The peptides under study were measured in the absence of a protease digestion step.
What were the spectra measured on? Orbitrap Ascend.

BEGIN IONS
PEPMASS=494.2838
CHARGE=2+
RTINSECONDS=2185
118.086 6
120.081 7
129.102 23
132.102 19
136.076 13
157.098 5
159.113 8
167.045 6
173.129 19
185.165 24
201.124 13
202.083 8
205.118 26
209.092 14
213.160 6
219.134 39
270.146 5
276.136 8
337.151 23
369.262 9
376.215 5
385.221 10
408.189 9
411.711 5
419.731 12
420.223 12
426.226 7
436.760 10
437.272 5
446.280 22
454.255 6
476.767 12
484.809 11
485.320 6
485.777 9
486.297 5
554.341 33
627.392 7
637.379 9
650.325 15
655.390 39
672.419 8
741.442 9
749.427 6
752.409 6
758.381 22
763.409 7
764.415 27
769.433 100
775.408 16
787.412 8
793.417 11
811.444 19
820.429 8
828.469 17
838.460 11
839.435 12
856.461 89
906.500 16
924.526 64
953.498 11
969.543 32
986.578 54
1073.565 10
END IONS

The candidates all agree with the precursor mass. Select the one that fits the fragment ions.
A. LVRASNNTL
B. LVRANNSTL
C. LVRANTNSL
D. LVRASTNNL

LVRANTNSL, labeled C. For the b and y ions, the match counts are 5 for A, 6 for B, 10 for C and 5 for D.

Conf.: 99%
Peak annotations:
132.102 y1+
185.165 a2+
201.124 y2-H2O+
202.083 internal-NS
213.160 b2+
219.134 y2+
369.262 b3+
376.215 b7-H2O++
385.221 b7++
419.731 b8-H2O++
420.223 b8-NH3++
554.341 b5+
627.392 a6+
637.379 b6-H2O+
655.390 b6+
741.442 a7+
752.409 b7-NH3+
758.381 y7-NH3+
769.433 b7+
775.408 y7+
828.469 a8+
838.460 b8-H2O+
839.435 b8-NH3+
856.461 b8+